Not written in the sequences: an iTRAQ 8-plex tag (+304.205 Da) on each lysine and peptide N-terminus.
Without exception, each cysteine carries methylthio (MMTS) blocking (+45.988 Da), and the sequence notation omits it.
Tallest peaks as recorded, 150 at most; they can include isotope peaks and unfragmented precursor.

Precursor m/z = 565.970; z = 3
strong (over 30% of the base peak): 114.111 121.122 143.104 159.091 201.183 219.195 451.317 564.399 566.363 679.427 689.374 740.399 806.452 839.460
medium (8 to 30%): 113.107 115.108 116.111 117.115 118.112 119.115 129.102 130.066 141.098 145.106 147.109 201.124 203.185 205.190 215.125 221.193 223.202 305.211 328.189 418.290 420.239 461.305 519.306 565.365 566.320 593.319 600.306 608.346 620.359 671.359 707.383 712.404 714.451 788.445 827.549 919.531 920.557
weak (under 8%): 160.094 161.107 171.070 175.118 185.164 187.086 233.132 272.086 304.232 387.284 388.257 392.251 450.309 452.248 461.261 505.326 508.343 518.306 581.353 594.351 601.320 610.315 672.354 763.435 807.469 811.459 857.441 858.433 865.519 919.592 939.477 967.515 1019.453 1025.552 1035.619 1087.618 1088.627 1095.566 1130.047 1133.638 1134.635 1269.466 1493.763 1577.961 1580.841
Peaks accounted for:
  113.107 tag reporter
  114.111 tag reporter
  115.108 tag reporter
  116.111 tag reporter
  117.115 tag reporter
  118.112 tag reporter
  119.115 tag reporter
  121.122 tag reporter
  159.091 imm. W
  160.094 imm. W 13C
  392.251 b_1
  451.317 y_1
  461.261 b_2-18
  593.319 b_4
  600.306 y_2
  671.359 y_3
  712.404 a_5
  740.399 b_5
  839.460 b_6
  857.441 y_4
  939.477 y_5-17
  1025.552 b_7
Peptide call: SSGGFVWACK (prob. 90%)
Modifications: only the fixed ones
Theoretical neutral mass: 1694.8734 Da
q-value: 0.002
Protein: Isocitrate dehydrogenase [NADP], mitochondrial (IDH2, P48735)
Species: Homo sapiens
Neutral mass: 1694.888 Da

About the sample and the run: Sample from Homo sapiens. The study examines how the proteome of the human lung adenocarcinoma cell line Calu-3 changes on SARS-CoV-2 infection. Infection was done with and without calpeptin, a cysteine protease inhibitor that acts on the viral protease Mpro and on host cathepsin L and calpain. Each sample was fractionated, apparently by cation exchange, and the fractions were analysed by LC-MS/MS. Sample conditions: strain: Calu-3; material: cells. Digested with trypsin. The peptides were measured on TripleTOF 5600.